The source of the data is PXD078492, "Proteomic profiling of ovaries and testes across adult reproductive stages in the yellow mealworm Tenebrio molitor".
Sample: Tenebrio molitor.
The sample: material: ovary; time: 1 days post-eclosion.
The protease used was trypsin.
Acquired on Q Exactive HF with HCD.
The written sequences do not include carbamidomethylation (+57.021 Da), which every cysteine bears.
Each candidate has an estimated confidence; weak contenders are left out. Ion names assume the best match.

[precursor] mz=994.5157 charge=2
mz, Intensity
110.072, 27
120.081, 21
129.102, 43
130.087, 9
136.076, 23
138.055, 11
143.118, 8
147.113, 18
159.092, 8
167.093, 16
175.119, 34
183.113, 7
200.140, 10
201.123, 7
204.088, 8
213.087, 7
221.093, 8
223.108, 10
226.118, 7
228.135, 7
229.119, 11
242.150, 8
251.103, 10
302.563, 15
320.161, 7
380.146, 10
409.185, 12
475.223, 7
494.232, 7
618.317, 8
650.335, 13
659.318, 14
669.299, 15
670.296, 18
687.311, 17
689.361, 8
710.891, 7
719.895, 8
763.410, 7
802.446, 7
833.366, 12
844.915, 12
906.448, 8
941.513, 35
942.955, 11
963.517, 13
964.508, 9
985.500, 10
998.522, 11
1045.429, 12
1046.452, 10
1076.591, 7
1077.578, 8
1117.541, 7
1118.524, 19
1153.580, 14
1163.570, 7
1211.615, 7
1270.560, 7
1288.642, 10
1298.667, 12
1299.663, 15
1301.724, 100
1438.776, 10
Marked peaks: y1 +R (175.12), y4 +GFD (494.23), y6 +GV (650.34), y7 +I (763.41), y9 +SI (963.52), y12 +PQL (1301.72), y13 +H (1438.78), y13++ (719.90), b2 +GY (221.09), b3 +V (320.16), b6 +ETH (687.31), y13-H2O++ (710.89), b6-H2O (669.30), b13-H2O++ (689.36), a6 (659.32), p-H2O++ (985.50), imm H (110.07), imm F (120.08), imm Y (136.08)
Best candidate: GYVETHPQLSIIGVGFDR
Certainty: secure, 99%
Next best: none found
PTMs: none | Theoretical neutral mass: 1987.0163 Da | Matched intensity: 41% | Cleavages seen: 9 of 17 | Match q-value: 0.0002 | Species: Tenebrio molitor